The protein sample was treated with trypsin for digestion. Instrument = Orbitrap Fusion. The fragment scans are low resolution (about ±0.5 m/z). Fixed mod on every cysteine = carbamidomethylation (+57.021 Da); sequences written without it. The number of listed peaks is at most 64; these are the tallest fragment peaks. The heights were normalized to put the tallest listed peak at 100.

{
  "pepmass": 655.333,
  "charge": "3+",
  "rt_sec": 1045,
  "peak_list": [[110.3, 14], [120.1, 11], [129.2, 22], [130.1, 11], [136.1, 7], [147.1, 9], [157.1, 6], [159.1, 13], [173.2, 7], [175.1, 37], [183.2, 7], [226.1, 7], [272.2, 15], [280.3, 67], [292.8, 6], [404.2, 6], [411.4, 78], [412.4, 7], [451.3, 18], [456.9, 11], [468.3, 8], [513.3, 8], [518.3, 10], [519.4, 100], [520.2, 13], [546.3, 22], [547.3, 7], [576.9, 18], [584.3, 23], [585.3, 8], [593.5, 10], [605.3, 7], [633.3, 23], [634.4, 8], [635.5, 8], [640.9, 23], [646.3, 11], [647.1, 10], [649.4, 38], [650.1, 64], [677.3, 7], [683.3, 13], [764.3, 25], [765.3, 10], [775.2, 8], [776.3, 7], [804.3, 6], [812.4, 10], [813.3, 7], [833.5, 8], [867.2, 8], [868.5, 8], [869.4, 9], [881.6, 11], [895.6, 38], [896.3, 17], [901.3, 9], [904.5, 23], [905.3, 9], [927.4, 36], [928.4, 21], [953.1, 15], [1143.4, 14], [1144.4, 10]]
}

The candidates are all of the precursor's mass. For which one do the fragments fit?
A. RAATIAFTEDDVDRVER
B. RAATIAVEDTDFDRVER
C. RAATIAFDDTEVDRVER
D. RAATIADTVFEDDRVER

B, peptide RAATIAVEDTDFDRVER. Matches (b and y ions) = 10 for A, 19 for B, 11 for C and 11 for D.

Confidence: firm
Peak identities:
175.1  y1+ +R
280.3  y4++ +RVE
411.4  y6++ +FD
519.4  y8++ +TD
576.9  y9++ +D
833.5  y14++
869.4  y15++ +A
904.5  y16++ +A
513.3  b5+
584.3  b6+ +A
292.8  b6++
683.3  b7+ +V
812.4  b8+ +E
927.4  b9+ +D
1143.4  b11+ +TD
646.3  b12++ +F
895.6  b16++
157.1  y1-H2O+
804.3  y6-NH3+
129.2  a1+
649.4  p-H2O+++
120.1  imm(F)
585.3  b6+ isotope
928.4  b9+ isotope
1144.4  b11+ isotope